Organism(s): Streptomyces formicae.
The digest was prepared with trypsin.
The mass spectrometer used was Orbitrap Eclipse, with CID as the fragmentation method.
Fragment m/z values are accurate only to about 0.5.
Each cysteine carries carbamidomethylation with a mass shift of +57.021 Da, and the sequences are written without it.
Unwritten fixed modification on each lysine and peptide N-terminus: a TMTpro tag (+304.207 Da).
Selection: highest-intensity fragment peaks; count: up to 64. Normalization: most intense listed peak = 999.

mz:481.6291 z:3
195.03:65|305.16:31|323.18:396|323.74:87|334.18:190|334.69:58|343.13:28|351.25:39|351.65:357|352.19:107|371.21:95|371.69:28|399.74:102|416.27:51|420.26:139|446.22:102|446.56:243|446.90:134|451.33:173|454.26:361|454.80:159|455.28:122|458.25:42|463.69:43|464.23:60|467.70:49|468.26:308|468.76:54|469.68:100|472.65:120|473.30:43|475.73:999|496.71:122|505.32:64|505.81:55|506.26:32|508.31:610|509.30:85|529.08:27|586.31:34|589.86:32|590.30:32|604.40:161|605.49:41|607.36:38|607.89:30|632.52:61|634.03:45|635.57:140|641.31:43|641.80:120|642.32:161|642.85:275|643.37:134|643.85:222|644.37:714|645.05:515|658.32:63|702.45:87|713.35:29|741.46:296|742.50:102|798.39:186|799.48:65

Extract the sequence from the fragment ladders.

The precursor's neutral mass is 1441.865 Da, given m/z 481.6291 and charge 3+.

From the C-terminus, the y series, with water plus one proton (19.018) as its origin:
y1 451.33: +432.31 = K(+304.21)
y2 508.31: +56.98 = G
y4 702.45: +194.14 = a gap that may be G + H, or P + P (this step gives no order)
From: last y ion; to: whole peptide (MH+); difference: 740.42 = a gap of unknown composition

Beginning at a proton (1.007), read the b ions from the N-terminus:
b2 505.32: +504.31 = a gap that may be A + E, or L/I + S, or T + V, after taking off the terminal +304.21 (this step gives no order)
b3 604.40: +99.08 = V
b4 741.46: +137.06 = H
b5 798.39: +56.93 = G
Spacing between the final b ion and MH+ minus water: 626.47 = a gap of unknown composition

The complement of y 508.31 lies 137.18 from b 798.39: H

The steps fix [504.31]VHGHGK, where a mass stands for residues that they leave open.

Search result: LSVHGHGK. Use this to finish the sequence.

504.31 Da is (+304.21)-LS, whose residues add up to 504.323.
Its calculated mass is 1441.865 Da, and the precursor gives 1441.865.

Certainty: very high
Assigned peaks: 323.18: y3++, 351.65: y4++, 371.21: b4++, 399.74: b5++, 420.26: y5++, 451.33: y1+, 468.26: b6++, 469.68: y6++, 475.73: precursor-H2O+++, 496.71: b7++, 505.32: b2+, 508.31: y2+, 509.30: y2+ isotope, 604.40: b3+, 605.49: b3+ isotope, 702.45: y4+, 741.46: b4+, 742.50: b4+ isotope, 798.39: b5+, 799.48: b5+ isotope